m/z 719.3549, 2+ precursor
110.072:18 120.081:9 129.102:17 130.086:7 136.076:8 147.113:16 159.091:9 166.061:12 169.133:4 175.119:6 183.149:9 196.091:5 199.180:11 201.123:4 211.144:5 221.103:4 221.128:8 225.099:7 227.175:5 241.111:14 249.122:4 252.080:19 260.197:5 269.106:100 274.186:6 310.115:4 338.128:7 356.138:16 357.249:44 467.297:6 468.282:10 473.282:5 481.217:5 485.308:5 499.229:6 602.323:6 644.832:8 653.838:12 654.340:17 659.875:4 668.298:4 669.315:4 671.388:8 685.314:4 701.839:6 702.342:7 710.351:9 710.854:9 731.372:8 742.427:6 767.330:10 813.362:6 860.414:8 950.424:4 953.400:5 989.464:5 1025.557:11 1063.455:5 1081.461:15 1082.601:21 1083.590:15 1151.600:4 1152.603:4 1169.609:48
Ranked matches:
- MHSGPWAWQPLK (99%)
Formula: C68H96N18O15S | Theoretical neutral mass: 1436.7023 Da | Share of listed intensity explained: 68% | Cleavages seen: 10 of 11 | Stretches of unproven order: P5-W6
Labelled peaks: 147.113 y1; 260.197 y2; 357.249 y3; 485.308 y4; 671.388 y5; 742.427 y6; 1025.557 y8; 1169.609 y10; 653.838 y11++; 269.106 b2; 356.138 b3; 767.330 b7; 953.400 b8; 1081.461 b9; 129.102 y1-H2O; 130.086 y1-NH3; 467.297 y4-H2O; 468.282 y4-NH3; 1151.600 y10-H2O; 644.832 y11-H2O++; 338.128 b3-H2O; 1063.455 b9-H2O; 241.111 a2; 710.351 parent-H2O++; 183.149 int PL-CO; 211.144 int PL; 225.099 int HS; 669.315 int PWAWQ; 110.072 imm. H; 159.091 imm. W; 654.340 y11++ M+1; 710.854 parent-H2O++ M+1; 1152.603 y10-H2O M+1

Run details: The biological material was derived from Homo sapiens. The spectra were recorded with HCD fragmentation.